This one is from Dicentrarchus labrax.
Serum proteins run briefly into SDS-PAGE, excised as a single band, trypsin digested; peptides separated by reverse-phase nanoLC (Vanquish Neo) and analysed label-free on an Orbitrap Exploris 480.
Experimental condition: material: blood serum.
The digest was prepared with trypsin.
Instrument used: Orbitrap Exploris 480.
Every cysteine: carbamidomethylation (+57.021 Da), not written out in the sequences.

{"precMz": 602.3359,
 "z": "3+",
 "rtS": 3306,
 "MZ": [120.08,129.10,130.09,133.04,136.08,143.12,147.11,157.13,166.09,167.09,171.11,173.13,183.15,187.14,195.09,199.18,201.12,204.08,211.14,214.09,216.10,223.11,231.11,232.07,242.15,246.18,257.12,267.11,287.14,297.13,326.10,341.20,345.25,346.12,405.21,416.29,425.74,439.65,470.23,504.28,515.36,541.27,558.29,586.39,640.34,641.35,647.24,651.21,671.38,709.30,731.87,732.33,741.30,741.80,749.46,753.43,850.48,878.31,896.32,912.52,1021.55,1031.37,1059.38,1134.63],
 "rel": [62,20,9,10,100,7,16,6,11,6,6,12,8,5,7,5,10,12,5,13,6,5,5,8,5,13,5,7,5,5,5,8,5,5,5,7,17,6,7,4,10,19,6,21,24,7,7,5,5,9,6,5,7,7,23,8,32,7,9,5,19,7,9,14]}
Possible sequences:
- LSTNAAILGNPLVAEHGK - 99%
Error: +0.9 ppm; Matched intensity: 32%; Backbone bonds with an ion: 11 of 17; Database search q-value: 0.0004; Observed mass: 1803.986 Da; Termini: one end was not made by the enzyme; Stretches of unproven order: L1-S2, T3-A6, G9-N10, H16-G17
Identified fragments: {"129.10": "y1-H2O", "130.09": "y1-NH3", "147.11": "y1", "173.13": "a2", "201.12": "b2", "257.12": "internal NAA", "287.14": "internal TNA", "341.20": "y3", "425.74": "y8²⁺", "470.23": "y4", "541.27": "y5", "558.29": "b6", "640.34": "y6", "671.38": "b7", "753.43": "y7", "850.48": "y8", "1021.55": "y10", "1134.63": "y11"}